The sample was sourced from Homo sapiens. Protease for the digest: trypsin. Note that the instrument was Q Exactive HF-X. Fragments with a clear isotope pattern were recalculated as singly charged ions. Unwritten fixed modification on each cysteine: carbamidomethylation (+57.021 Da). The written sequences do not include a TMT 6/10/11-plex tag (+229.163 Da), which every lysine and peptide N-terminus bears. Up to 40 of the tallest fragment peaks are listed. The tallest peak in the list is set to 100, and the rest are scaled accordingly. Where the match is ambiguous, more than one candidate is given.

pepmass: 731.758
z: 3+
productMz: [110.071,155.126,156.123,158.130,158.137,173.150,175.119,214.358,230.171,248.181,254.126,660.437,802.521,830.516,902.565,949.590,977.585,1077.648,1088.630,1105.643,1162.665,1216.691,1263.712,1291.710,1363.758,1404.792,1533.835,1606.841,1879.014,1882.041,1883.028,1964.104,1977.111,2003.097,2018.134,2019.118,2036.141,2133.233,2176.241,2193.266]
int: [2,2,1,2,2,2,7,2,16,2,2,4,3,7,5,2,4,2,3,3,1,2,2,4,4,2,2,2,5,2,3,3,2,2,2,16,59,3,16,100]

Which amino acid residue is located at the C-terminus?
Arginine, symbol R.

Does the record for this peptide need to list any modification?
No, none.

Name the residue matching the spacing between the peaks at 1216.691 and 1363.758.
It works out to 147.067, which fits phenylalanine (F) (residue mass 147.068).

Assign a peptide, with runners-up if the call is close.
1) KNEFQGELEKQR (very strong, 99%)

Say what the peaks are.
175.12 → y1
660.44 → y3
902.57 → y5
1088.63 → y7
1216.69 → y8
1363.76 → y9
1606.84 → y11
830.52 → b3
977.59 → b4
1105.64 → b5
1162.67 → b6
1291.71 → b7
1404.79 → b8
1533.84 → b9
802.52 → a3
949.59 → a4
1077.65 → a5
1263.71 → a7
2193.27 → precursor
230.17 → whole tag

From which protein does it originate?
Golgi membrane protein 1 (GOLM1, Q8NBJ4), residues 67 to 78.

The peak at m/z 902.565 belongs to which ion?
m/z 902.565: y5, the last 5 residues (LEKQR), charge 1+.

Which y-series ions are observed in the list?
y1, y3, y5, y7, y8, y9 and y11.